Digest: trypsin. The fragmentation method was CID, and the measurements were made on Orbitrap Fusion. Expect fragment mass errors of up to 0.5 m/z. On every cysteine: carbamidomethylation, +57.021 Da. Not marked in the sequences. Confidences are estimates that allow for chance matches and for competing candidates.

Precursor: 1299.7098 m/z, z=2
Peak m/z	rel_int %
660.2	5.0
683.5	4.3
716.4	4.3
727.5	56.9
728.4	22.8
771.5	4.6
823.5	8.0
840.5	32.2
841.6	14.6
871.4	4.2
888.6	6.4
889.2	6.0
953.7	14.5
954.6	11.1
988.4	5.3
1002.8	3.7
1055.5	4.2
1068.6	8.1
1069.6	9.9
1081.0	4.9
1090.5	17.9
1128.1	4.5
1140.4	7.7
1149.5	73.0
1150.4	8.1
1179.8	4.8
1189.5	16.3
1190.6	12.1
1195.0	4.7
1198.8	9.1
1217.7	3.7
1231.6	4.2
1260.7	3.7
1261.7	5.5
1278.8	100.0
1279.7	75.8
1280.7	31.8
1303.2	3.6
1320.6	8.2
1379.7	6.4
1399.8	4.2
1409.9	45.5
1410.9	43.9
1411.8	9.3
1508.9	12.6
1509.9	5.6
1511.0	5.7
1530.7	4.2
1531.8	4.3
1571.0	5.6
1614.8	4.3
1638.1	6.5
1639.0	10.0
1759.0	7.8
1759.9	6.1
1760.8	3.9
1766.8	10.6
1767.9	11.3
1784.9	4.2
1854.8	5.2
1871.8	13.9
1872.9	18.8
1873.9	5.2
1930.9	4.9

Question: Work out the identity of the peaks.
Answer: y6 (727.5) | y7 (840.5) | y8 (953.7) | y9 (1068.6) | y11 (1278.8) | y12 (1409.9) | y13 (1508.9) | y15 (1766.8) | y20(2+) (1149.5) | y21(2+) (1198.8) | b10 (1090.5) | b11 (1189.5) | b12 (1320.6) | b14 (1530.7) | b16 (1759.0) | b17 (1871.8) | y7-17 (823.5) | y11-17 (1261.7) | b13-18 (1399.8) | y6 isotope (728.4) | y7 isotope (841.6) | y8 isotope (954.6) | b11 isotope (1190.6) | y11 isotope (1279.7) | y12 isotope (1410.9) | y13 isotope (1509.9) | b14 isotope (1531.8) | b16 isotope (1759.9) | y15 isotope (1767.9) | b17 isotope (1872.9)

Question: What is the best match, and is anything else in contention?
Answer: AMVPVGNYEEVMPLDILPTQLLR
Probability correct: 0.99

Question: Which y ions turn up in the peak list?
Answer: y6, y7, y8, y9, y11, y12, y13, y15, y20 and y21.